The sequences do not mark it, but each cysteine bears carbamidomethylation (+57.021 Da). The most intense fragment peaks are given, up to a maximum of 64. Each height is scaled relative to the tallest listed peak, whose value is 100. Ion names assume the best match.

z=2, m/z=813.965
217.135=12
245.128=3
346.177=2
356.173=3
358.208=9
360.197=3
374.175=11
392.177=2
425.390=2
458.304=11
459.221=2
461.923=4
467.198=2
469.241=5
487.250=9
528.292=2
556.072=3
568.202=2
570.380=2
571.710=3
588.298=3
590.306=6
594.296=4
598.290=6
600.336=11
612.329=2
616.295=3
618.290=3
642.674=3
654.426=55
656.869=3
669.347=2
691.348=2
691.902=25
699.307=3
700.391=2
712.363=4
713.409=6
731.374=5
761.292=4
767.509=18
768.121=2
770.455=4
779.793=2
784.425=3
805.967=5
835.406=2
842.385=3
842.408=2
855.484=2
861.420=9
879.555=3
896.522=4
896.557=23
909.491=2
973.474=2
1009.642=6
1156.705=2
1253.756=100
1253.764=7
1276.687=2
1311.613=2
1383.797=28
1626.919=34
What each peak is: 217.135 [a2+], 245.128 [b2+], 346.177 [a3+], 358.208 [int(PFL)], 374.175 [b3+], 458.304 [y4+], 487.250 [int(IEPF)], 600.336 [int(PFLEI)], 618.290 [b5+], 654.426 [y6+], 691.902 [y12++], 731.374 [b6+], 767.509 [y7+], 842.408 [b7-H2O+], 896.557 [y8+], 1009.642 [y9+], 1156.705 [y10+], 1253.764 [y11+], 1626.919 [precursor+]
Candidates, best first:
#1 MIEPFLEIPVGIIR: 0.99
Modified residues: none; Molecular formula: C77H127N17O19S; Theoretical neutral mass: 1625.9215 Da; Explained intensity: 49%; From protein: Trafficking protein particle complex subunit 33 (TRS33, Q99394); Species: Saccharomyces cerevisiae; Measured neutral mass: 1625.915 Da; Residues the ladder does not order: M1-I2, P9-V10, G11-R14

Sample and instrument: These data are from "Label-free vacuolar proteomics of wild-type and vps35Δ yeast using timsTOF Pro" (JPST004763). Source organism: Saccharomyces cerevisiae. Experimental condition: strain: BY4741; material: isolated vacuoles; genotype: vps35 deletion; time: stationary phase. Digested with trypsin. Source instrument: timsTOF Pro.